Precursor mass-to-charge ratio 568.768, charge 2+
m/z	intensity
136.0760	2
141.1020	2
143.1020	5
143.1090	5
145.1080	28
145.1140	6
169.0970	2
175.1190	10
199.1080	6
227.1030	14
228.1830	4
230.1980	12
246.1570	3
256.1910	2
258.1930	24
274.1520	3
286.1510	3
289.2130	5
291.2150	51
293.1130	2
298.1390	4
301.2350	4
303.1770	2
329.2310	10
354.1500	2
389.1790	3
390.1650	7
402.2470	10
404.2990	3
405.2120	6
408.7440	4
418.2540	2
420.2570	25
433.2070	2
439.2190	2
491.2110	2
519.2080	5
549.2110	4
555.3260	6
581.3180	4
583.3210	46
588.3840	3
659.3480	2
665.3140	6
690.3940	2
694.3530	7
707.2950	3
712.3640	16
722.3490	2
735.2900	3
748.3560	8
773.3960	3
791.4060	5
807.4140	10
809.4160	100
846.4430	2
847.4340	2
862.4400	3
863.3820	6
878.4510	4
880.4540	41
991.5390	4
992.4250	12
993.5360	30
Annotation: 145.1080 is intact tag, 175.1190 is y1, 246.1570 is a1, 274.1520 is b1, 286.1510 is y2-NH3, 303.1770 is y2, 389.1790 is b2, 402.2470 is y3, 549.2110 is b3, 707.2950 is a4, 735.2900 is b4, 748.3560 is y5, 863.3820 is y6
Likeliest peptide: (itraq4)-EDC(cam)WVQR - probable, 90%
Elemental formula: C45[13C]3H73N14[15N]O15S; Explained intensity: 14%; Residues the ladder does not order: none

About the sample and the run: The sample derives from Mus musculus. Digestion: trypsin. Measured on Q Exactive.